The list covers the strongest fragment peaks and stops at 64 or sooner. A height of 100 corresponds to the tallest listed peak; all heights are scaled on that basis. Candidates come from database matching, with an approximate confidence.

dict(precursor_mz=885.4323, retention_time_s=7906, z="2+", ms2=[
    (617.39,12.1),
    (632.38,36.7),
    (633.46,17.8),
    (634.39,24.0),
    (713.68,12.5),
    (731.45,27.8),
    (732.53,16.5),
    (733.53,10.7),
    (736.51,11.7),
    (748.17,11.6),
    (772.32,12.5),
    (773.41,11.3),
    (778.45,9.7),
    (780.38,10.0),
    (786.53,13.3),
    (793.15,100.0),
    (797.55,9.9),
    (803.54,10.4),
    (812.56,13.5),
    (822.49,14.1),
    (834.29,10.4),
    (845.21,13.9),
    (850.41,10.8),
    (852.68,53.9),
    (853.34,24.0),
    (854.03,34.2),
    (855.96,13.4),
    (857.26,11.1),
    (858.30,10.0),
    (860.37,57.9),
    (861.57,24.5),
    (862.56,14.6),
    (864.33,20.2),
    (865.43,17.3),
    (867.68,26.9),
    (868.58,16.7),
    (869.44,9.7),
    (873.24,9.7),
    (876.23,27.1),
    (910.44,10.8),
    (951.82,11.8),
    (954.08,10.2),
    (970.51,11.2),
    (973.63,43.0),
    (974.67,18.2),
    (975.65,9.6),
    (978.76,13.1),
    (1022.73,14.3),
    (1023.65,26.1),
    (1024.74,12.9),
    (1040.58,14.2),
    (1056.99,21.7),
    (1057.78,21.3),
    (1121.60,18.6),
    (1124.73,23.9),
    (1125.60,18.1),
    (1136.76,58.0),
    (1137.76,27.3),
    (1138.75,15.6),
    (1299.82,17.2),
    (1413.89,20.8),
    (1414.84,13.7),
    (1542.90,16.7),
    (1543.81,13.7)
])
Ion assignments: 632.38 -> y5, 731.45 -> y6, 860.37 -> y7, 973.63 -> y8, 1136.76 -> y9, 1299.82 -> y10, 1413.89 -> y11, 1542.90 -> y12, 634.39 -> b5, 797.55 -> b6, 910.44 -> b7, 617.39 -> b5-17, 780.38 -> b6-17, 1121.60 -> b9-17, 633.46 -> y5 M+1, 732.53 -> y6 M+1, 974.67 -> y8 M+1, 1137.76 -> y9 M+1, 1414.84 -> y11 M+1, 1543.81 -> y12 M+1
Call: NLENYYLEVNELEK (prob. 0.99)
Mods: none; Theoretical neutral mass: 1768.8519 Da; Precursor error: -1.1 ppm; Intensity explained: 37%; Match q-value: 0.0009; Neutral mass: 1768.850 Da; Termini: one end was not made by the enzyme; Order taken from the database: N1-L2, N10-K14

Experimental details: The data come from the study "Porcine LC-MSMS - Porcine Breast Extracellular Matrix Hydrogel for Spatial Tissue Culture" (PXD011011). Sample source (organism): Sus scrofa domesticus. The sample: material: decellularized breast fatty tissue extracellular matrix. Cleaved with trypsin. Acquired on LTQ Orbitrap Elite. Fragment tolerance: 0.5 m/z.